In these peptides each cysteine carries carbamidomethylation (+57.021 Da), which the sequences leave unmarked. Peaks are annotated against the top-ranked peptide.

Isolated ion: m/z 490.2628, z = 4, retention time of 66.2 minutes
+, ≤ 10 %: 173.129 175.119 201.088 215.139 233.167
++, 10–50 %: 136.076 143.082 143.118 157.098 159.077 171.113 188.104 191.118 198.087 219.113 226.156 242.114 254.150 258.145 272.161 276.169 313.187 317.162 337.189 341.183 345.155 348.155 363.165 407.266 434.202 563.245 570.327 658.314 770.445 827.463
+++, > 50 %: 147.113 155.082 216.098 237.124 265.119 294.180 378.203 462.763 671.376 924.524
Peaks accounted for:
  147.113 y_1
  294.180 y_2
  407.266 y_3
  570.327 y_4
  671.376 y_5
  770.445 y_6
  827.463 y_7
  924.524 y_8
  462.763 y_8(2+)
  216.098 b_2
  363.165 b_3
  434.202 b_4
  563.245 b_5
  276.169 y_2-18
  198.087 b_2-18
  345.155 b_3-18
  658.314 b_6-18
  188.104 a_2
  143.118 int GL-28
  155.082 int PG
  157.098 int GV
  159.077 int TG
  171.113 int GL
  191.118 int FA-28
  201.088 int AE
  215.139 int IT
  219.113 int FA
  237.124 int TY-28
  242.114 int SPG
  254.150 int PGV
  258.145 int GLS
  265.119 int TY
  272.161 int ITG
  341.183 int SPGV
  348.155 int FAE
  378.203 int TYL
  136.076 imm Y
Match: NTFAEITGLSPGVTYLFK - 0.99
Modified residues: none; Formula: C92H140N20O27; Calculated monoisotopic mass: 1957.0197 Da; Mass error: +1.2 ppm; Intensity explained: 94%; Backbone bonds with an ion: 12 of 17; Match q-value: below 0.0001; Protein match: Fibronectin (Fn1, P11276); Location: 958-975; Protein's organism: Mus musculus; Neutral mass: 1957.022 Da; Order not fixed by the main ion series: N1-T2, I6-S10

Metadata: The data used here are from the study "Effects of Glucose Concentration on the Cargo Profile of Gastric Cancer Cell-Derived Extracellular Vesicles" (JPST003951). Sample origin: Mus musculus. The sample: strain: GAN-KP gastric cancer cells; material: extracellular vesicles from conditioned medium. Digestion of the proteins employed trypsin. Instrument | Q Exactive.